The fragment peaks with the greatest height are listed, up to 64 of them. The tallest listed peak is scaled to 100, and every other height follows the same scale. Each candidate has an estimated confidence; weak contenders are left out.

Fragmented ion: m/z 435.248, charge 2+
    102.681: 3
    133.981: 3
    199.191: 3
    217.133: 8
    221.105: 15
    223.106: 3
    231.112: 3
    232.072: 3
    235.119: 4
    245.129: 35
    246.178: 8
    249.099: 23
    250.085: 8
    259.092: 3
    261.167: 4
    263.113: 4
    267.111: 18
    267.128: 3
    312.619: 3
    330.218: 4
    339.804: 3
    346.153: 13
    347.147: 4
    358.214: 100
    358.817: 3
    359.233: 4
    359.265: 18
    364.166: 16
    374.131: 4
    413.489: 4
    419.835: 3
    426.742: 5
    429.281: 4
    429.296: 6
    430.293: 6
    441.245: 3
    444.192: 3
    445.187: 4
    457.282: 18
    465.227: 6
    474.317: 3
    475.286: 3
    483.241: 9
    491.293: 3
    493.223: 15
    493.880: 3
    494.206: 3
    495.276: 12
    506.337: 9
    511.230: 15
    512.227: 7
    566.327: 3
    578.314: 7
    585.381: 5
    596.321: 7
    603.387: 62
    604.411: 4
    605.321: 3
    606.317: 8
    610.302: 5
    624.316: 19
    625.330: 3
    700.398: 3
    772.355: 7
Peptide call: EHPFLVK
Confidence: 0.95
Lower-ranked matches: nothing close
Share of listed intensity explained: 60%; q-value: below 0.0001; Protein: DNA-dependent protein kinase catalytic subunit (PRKDC, P78527); Residues: 3747-3753; Protein's organism: Homo sapiens; Neutral mass: 868.481 Da; Order taken from the database: E1-H2, V6-K7
Ions assigned:
    102.681: 3 <?>
    133.981: 3 <?>
    199.191: 3 <?>
    217.133: 8 <?>
    221.105: 15 <?>
    223.106: 3 <?>
    231.112: 3 <?>
    232.072: 3 <?>
    235.119: 4 <?>
    245.129: 35 <?>
    246.178: 8 <y2>
    249.099: 23 <b2-H2O>
    250.085: 8 <?>
    259.092: 3 <?>
    261.167: 4 <?>
    263.113: 4 <?>
    267.111: 18 <b2>
    267.128: 3 <?>
    312.619: 3 <?>
    330.218: 4 <?>
    339.804: 3 <?>
    346.153: 13 <b3-H2O>
    347.147: 4 <?>
    358.214: 100 <int. PFL>
    358.817: 3 <?>
    359.233: 4 <?>
    359.265: 18 <y3>
    364.166: 16 <b3>
    374.131: 4 <?>
    413.489: 4 <?>
    419.835: 3 <?>
    426.742: 5 <precursor-NH3++>
    429.281: 4 <?>
    429.296: 6 <?>
    430.293: 6 <?>
    441.245: 3 <?>
    444.192: 3 <?>
    445.187: 4 <?>
    457.282: 18 <int. PFLV>
    465.227: 6 <?>
    474.317: 3 <?>
    475.286: 3 <?>
    483.241: 9 <?>
    491.293: 3 <?>
    493.223: 15 <b4-H2O>
    493.880: 3 <?>
    494.206: 3 <?>
    495.276: 12 <int. HPFL>
    506.337: 9 <y4>
    511.230: 15 <b4>
    512.227: 7 <?>
    566.327: 3 <?>
    578.314: 7 <?>
    585.381: 5 <?>
    596.321: 7 <a5>
    603.387: 62 <y5>
    604.411: 4 <?>
    605.321: 3 <?>
    606.317: 8 <?>
    610.302: 5 <?>
    624.316: 19 <b5>
    625.330: 3 <?>
    700.398: 3 <?>
    772.355: 7 <?>

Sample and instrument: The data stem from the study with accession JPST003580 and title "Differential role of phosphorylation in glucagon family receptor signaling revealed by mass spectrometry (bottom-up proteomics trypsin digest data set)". Sample source (organism): Homo sapiens. Digest: trypsin.